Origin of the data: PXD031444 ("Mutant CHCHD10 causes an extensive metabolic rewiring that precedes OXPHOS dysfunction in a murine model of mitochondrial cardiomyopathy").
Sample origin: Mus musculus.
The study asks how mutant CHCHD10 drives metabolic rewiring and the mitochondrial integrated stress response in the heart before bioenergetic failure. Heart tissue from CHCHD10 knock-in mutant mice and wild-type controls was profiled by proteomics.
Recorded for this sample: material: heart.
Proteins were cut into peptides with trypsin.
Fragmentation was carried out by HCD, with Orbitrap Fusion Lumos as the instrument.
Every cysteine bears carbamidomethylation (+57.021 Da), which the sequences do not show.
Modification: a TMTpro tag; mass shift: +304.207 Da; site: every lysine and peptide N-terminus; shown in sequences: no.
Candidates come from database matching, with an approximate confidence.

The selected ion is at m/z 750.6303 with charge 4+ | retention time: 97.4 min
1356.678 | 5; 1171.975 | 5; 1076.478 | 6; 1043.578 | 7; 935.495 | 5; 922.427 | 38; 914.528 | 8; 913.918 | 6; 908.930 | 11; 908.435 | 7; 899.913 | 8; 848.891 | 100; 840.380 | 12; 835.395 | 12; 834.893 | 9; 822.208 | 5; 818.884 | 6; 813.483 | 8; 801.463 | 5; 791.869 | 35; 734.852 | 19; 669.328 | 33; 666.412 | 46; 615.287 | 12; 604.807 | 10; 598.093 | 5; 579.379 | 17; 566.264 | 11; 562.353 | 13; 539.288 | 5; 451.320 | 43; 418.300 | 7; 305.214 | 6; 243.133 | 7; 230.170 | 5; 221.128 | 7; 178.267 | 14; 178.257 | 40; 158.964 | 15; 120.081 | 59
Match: NRPEEFMEMNNFIETFSQK [confident]
Calculated monoisotopic mass: 2998.4814 Da
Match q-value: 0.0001
Source protein: Sorting nexin-7 (Snx7, Q9CY18)
Protein positions: 181-199
Protein's organism: Mus musculus
Precursor neutral mass: 2998.492 Da
Order not shown by the fragments: N1-E4, E5-F6
Ions assigned:
* 848.891 = b11^2+
* 120.081 = immonium F
* 666.412 = y3
* 451.320 = y1
* 922.427 = b12^2+
* 791.869 = b10^2+
* 669.328 = b8^2+
* 734.852 = b9^2+
* 579.379 = y2
* 562.353 = y2-NH3
* 840.380 = b11-NH3^2+
* 604.807 = b7^2+
* 914.528 = y5
* 813.483 = y4
* 1043.578 = y6
* 243.133 = internal IE
* 913.918 = b12-NH3^2+
* 305.214 = intact tag
* 539.288 = b6^2+
* 801.463 = b4